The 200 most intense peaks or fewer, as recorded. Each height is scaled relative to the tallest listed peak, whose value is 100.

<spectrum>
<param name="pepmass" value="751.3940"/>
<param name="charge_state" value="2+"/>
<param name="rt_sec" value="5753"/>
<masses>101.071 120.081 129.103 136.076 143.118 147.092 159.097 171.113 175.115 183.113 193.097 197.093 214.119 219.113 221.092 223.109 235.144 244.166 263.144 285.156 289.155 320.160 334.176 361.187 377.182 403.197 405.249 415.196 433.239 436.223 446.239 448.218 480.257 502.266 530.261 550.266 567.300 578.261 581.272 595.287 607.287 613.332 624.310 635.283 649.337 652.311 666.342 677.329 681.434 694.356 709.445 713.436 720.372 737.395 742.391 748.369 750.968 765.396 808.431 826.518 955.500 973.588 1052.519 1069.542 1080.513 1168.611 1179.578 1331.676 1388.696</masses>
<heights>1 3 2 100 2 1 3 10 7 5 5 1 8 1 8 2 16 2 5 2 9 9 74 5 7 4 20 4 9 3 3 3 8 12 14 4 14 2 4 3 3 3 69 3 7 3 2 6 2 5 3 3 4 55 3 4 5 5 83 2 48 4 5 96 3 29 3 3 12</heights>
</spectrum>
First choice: IGYVNFALGSGTFR
ID confidence: 99%
Modified residues: none
Theoretical neutral mass: 1500.7725 Da
Precursor error: +0.6 ppm
Backbone bonds with an ion: 9 of 13
Neutral mass: 1500.773 Da
Annotation:
480.257: y4
624.310: y6
737.395: y7
808.431: y8
955.500: y9
1069.542: y10
1168.611: y11
1331.676: y12
666.342: y12²⁺
1388.696: y13
171.113: b2
334.176: b3
694.356: b6
765.396: b7
550.266: y5-NH3
607.287: y6-NH3
720.372: y7-NH3
1052.519: y10-NH3
530.261: b5-NH3
677.329: b6-NH3
748.369: b7-NH3
143.118: a2
742.391: prec-H2O²⁺
193.097: internal GY-CO
214.119: internal VN
219.113: internal FA
221.092: internal GY
320.160: internal GYV
361.187: internal VNF
377.182: internal YVN
446.239: internal NFAL
120.081: imm(F)
136.076: imm(Y)

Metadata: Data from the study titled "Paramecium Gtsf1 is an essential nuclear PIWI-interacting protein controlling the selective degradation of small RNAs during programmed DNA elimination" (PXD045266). Species sampled: Paramecium triaurelia. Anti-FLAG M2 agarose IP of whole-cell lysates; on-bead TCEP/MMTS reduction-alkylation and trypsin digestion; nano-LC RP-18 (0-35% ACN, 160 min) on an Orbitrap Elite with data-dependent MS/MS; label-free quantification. Conditions of this sample: strain: 51; material: whole cells; time: about 1.5 h before onset of autogamy; extract: anti-FLAG immunoprecipitation. The peptides result from digestion with trypsin. The mass spectrometer was LTQ Orbitrap Elite.